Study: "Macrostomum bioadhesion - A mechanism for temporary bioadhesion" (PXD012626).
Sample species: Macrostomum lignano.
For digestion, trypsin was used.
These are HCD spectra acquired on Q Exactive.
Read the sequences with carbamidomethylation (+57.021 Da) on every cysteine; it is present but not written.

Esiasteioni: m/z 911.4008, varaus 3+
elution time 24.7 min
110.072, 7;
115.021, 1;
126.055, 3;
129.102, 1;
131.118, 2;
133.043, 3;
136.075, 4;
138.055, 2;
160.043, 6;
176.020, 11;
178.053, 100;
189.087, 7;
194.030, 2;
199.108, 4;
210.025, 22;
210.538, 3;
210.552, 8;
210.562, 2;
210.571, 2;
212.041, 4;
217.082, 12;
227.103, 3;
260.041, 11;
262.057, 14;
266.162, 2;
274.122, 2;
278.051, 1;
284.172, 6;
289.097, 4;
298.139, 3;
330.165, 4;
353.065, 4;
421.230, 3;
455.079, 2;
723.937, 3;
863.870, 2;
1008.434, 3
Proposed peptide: SELCQVTTSPRCECEPDYVHHK
Probability: 0.90
Elemental formula: C112H174N34O40S3
Precursor error: +0.6 ppm
Cleavages seen: 6 of 21
Ion assignments:
y2 284.17
y3 421.23
y13++ 863.87
y16++ 1008.43
b2 217.08
b3 330.17
y1-H2O 129.10
y2-H2O 266.16
a2 189.09
H immonium 110.07
C(cam) immonium 133.04
Y immonium 136.08